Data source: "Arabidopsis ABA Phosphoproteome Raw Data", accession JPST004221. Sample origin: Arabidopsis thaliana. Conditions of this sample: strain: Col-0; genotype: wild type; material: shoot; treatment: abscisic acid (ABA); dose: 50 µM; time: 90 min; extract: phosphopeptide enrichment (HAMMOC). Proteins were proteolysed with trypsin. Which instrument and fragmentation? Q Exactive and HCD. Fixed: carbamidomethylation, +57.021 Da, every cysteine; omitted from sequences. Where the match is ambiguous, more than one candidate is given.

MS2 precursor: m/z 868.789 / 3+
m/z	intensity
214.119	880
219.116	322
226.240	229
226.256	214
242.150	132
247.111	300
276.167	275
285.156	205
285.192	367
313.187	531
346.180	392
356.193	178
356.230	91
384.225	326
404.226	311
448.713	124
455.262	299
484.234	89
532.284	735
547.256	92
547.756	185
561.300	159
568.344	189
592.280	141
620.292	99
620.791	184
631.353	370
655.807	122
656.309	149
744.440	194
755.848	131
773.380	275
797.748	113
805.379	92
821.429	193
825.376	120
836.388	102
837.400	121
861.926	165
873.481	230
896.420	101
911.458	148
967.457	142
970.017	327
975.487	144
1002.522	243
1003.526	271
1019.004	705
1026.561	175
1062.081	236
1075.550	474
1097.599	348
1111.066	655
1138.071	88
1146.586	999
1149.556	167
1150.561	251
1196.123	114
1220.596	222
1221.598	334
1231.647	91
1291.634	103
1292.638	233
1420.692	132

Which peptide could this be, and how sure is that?
1. AAAVAALSQVLVAENKKS(ph)PDTSPTR - 0.99

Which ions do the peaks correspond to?
| m/z | ion |
|---|---|
| 1146.586 | y21^2 |
| 214.119 | b3 |
| 1019.004 | y18^2 |
| 1111.066 | y20^2 |
| 313.187 | b4 |
| 1075.550 | y19^2 |
| 285.192 | a4 |
| 1097.599 | y21-98^2 |
| 970.017 | y18-98^2 |
| 384.225 | b5 |
| 455.262 | b6 |
| 276.167 | y2 |
| 773.380 | y7 |
| 1062.081 | y20-98^2 |
| 821.429 | y23^3 |
| 568.344 | b7 |
| 356.193 | y3-17 |
| 1026.561 | y19-98^2 |
| 861.926 | y15^2 |
| 561.300 | y5 |
| 656.309 | y11^2 isotope |
| 911.458 | y16^2 |
| 975.487 | y17^2 |
| 242.150 | int. AAV |
| 755.848 | y13^2 |
| 655.807 | y11^2 |
| 1196.123 | y22^2 |
| 797.748 | y22^3 |
| 805.379 | y14^2 |
| 1231.647 | y23^2 |
| 356.230 | a5 |
| 1138.071 | y21-17^2 |
Apparently also in the isolation window: M(ox)VVSTYQAASGAGAAAM(ox)EELVQQTR/3 at m/z 867.75, with b2 247.111, b3 346.180, y3 404.226, y4 532.284, y5 631.353, y6 744.440, b7 825.376, y7 873.481, b8 896.420, b9 967.457, y8 1002.522, y9 1149.556, y10 1220.596, y11 1291.634